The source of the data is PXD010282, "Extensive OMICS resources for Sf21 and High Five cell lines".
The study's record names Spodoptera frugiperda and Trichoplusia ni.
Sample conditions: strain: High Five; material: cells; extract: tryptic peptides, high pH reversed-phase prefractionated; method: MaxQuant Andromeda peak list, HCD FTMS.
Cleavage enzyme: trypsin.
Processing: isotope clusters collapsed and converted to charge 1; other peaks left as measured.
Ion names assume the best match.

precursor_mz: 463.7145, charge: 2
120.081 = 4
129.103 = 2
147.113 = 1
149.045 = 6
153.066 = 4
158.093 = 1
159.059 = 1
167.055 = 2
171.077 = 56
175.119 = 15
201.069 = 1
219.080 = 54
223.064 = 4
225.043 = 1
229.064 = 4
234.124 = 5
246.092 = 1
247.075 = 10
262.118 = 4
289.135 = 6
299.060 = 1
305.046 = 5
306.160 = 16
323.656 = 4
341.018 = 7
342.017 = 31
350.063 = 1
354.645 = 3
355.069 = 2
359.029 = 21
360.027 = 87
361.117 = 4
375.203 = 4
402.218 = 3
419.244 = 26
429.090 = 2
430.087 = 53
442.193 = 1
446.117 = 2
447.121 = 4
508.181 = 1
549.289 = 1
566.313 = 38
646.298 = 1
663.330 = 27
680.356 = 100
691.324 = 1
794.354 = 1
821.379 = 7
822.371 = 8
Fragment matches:
  175.119 y(1) +R
  306.160 y(2) +M
  419.244 y(3) +L
  566.313 y(4) +F
  680.356 y(5) +N
  247.075 b(2) +DM
  361.117 b(3) +N
  158.093 y(1)-NH3
  289.135 y(2)-NH3
  402.218 y(3)-NH3
  549.289 y(4)-NH3
  663.330 y(5)-NH3
  229.064 b(2)-H2O
  219.080 a(2)
  234.124 int. NF-CO
  246.092 int. MN
  262.118 int. NF
  375.203 int. NFL
  120.081 imm(F)
Putative peptide: DMNFLMR
Confidence: almost certain
Also possible: none
Modified residues: none; Chemical formula: C39H63N11O11S2; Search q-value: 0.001; Protein match: Probable G-protein coupled receptor Mth-like 5 (LOC113499043, A0A7E5W3G5); Protein positions: 196-202; Protein's organism: Trichoplusia ni; Observed mass: 925.414 Da; Order taken from the database: D1-M2